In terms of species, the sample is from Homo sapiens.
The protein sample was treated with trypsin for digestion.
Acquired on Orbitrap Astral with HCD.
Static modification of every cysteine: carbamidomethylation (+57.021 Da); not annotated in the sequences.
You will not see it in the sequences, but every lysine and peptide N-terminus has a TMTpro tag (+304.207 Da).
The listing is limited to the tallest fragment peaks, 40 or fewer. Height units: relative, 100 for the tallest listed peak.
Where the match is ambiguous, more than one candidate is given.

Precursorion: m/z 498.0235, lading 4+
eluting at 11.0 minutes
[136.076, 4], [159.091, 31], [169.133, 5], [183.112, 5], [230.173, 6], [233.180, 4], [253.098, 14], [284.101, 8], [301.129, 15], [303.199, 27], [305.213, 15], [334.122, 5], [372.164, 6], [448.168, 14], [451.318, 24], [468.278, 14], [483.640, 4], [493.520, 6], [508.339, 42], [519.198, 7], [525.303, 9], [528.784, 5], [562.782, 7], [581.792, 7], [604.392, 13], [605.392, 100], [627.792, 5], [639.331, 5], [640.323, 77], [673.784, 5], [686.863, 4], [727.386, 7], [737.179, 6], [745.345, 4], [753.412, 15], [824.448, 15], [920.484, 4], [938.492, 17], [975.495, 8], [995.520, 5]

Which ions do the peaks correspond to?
[(451.318, "y1 +K"), (508.339, "y2 +G"), (605.392, "y3 +P"), (303.199, "y3^2"), (468.278, "b1 +Y"), (525.303, "b2 +G"), (640.323, "b3 +D"), (753.412, "b4 +L"), (824.448, "b5 +A"), (938.492, "b6 +N"), (920.484, "b6-H2O"), (493.520, "precursor-H2O^4"), (301.129, "NW internal"), (334.122, "WM(+15.99) internal"), (372.164, "ANW internal"), (448.168, "NWM(+15.99) internal"), (519.198, "ANWM(+15.99) internal"), (136.076, "imm. Y"), (159.091, "imm. W"), (305.213, "tag ion")]

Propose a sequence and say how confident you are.
YGDLANWM(+15.99)IPGK
ID confidence: confident
Could also be: -

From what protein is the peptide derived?
Succinyl-CoA:3-ketoacid coenzyme A transferase 1, mitochondrial (OXCT1, P55809), residues 407 to 418; number of other genes with the same peptide: 1.

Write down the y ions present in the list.
y1, y2 and y3.

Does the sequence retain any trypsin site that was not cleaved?
Count: 0.